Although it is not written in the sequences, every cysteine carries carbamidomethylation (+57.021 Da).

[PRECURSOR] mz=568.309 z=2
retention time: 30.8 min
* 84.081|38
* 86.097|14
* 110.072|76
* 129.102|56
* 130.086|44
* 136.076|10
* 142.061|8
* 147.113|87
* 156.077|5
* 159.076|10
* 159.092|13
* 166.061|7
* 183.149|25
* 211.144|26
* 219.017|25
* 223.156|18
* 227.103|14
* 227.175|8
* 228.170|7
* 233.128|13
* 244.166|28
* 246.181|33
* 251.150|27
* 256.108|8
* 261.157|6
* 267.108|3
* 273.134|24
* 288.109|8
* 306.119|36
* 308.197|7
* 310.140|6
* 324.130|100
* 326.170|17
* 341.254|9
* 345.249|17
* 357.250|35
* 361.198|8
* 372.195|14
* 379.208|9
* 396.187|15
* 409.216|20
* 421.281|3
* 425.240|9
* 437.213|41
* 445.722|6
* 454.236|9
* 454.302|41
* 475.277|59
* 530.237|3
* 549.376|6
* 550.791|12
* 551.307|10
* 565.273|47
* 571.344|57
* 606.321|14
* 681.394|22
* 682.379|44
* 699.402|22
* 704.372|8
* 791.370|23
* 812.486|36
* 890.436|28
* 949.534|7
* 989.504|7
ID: GEHIQPEVVK
Confidence in the match: 99%
Other candidates: none in contention
Share of listed intensity explained: 72%; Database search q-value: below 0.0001; Taxon: Drosophila melanogaster
Matched peaks:
324.13	b_3
147.11	y_1
110.07	imm H
475.28	y_8^2+
571.34	y_5
129.10	y_1-H2O
565.27	b_5
130.09	y_1-NH3
682.38	y_6-NH3
437.21	b_4
84.08	imm K-NH3
812.49	y_7
306.12	b_3-H2O
246.18	y_2
890.44	b_8
251.15	int. HI
791.37	b_7
681.39	y_6-H2O
699.40	y_6
409.22	a_4
223.16	int. HI-CO
345.25	y_3
326.17	int. PEV
396.19	b_7^2+
86.10	imm L/I
227.10	int. PE
159.08	a_2
425.24	int. PEVV
379.21	int. HIQ
228.17	y_2-H2O
989.50	b_9
445.72	b_8^2+
267.11	int. EH

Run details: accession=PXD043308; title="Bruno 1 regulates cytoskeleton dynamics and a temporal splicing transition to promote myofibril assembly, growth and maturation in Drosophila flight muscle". This one is from Drosophila melanogaster. Conditions of this sample: material: flight muscle. Digestion protease: trypsin. The mass spectrometer used was Q Exactive HF, with HCD as the fragmentation method.